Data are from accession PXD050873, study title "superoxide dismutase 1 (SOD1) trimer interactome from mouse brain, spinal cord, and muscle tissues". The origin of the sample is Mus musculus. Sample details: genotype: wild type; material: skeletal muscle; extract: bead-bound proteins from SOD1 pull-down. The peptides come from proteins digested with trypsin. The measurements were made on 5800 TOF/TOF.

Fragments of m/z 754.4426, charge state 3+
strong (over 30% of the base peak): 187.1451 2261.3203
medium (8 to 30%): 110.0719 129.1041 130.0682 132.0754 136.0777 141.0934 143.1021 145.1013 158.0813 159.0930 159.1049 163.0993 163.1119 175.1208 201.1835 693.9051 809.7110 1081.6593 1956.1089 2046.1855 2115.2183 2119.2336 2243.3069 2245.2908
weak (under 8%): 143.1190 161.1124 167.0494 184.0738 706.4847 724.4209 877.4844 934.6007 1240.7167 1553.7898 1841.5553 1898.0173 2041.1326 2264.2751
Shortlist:
1. [+304.2054]-TLNNQFASFIDK[+304.2054]VR	90%
Elemental formula: C88[13C]14H165N27[15N]2O28 | Calculated mass: 2260.2789 Da | Mass error: +11.9 ppm | Cleavages seen: 5 of 13 | Neutral mass: 2260.306 Da
Peak annotations: 175.12 y1+, 1081.66 y6+, 693.91 y9++, 934.60 y5+, 706.48 y3+